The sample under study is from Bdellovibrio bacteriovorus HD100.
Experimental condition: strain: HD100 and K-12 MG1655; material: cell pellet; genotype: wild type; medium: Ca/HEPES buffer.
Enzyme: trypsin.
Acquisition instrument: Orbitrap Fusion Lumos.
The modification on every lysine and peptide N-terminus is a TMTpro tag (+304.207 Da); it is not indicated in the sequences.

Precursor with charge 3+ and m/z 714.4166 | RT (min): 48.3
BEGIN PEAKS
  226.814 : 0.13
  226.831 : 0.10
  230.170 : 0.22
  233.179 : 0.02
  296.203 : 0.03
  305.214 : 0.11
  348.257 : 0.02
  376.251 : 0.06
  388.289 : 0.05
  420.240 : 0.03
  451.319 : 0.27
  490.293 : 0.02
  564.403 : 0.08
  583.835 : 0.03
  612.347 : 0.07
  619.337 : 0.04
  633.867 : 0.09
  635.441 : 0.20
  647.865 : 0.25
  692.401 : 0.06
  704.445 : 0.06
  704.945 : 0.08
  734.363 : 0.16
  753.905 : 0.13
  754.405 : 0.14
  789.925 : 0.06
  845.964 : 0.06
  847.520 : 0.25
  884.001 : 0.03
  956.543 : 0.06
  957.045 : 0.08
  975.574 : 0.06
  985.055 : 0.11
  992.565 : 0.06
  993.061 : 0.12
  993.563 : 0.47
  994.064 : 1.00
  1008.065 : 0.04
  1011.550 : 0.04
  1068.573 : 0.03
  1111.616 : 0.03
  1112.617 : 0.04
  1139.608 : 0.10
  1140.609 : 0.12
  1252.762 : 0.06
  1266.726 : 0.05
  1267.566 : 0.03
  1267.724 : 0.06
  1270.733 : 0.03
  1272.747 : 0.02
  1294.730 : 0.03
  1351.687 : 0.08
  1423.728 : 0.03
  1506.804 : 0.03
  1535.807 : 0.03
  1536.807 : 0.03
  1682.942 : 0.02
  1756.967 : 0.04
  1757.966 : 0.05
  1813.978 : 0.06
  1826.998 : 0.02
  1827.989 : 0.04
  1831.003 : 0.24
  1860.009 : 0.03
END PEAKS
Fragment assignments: 451.32: y1, 564.40: y2, 635.44: y3, 847.52: y5, 975.57: y7, 704.45: y8++, 376.25: b1, 490.29: b2, 619.34: b3, 734.36: b4, 583.84: b5++, 612.35: b6++, 1294.73: b7, 647.87: b7++, 1506.80: b9, 753.91: b9++, 845.96: b11++, 348.26: a1, 1266.73: a7, 305.21: cleaved tag, 704.95: y8++ iso1, 754.41: b9++ iso1, 1267.72: a7 iso1
Match: ANEDKGAPDAIK
ID confidence: 0.99
Modifications: only the fixed ones
Precursor error: -1.4 ppm
Share of listed intensity explained: 36%
Backbone bonds with an ion: 10 of 11
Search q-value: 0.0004
Organism: Bdellovibrio bacteriovorus
Measured neutral mass: 2140.228 Da